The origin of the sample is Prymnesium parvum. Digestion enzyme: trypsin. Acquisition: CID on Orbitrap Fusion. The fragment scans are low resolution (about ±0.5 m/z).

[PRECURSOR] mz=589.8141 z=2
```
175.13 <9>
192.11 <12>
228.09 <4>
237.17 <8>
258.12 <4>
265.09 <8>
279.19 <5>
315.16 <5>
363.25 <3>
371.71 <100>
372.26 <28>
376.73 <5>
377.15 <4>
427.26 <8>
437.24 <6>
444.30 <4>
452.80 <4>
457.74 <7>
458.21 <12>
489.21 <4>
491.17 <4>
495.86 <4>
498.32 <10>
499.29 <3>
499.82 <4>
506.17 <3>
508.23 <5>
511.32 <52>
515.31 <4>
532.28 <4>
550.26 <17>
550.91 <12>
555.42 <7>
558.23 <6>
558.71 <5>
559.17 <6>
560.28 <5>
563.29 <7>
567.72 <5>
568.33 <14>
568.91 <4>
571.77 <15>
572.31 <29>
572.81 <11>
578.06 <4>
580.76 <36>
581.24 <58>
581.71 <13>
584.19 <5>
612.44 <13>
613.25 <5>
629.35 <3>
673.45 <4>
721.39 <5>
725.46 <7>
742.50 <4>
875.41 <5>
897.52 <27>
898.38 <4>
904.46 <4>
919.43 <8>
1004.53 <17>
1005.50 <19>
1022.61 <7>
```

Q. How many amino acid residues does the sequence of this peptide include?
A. Number of residues: 10.

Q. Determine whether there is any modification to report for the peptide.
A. None.

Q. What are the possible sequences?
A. YTGDLNALRR
Confidence in the match: 0.99

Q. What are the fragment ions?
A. [(175.13, "y1+"), (237.17, "a2+"), (265.09, "b2+"), (371.71, "y6++"), (427.26, "y3-NH3+"), (437.24, "b4+"), (444.30, "y3+"), (458.21, "y8++"), (498.32, "y4-NH3+"), (499.29, "y4-NH3+ iso1"), (515.31, "y4+"), (532.28, "b5-H2O+"), (550.26, "b5+"), (581.24, "parent-H2O++"), (612.44, "y5-NH3+"), (613.25, "y5-NH3+ iso1"), (629.35, "y5+"), (725.46, "y6-NH3+"), (742.50, "y6+"), (897.52, "y8-NH3+"), (898.38, "y8-NH3+ iso1"), (1004.53, "b9+")]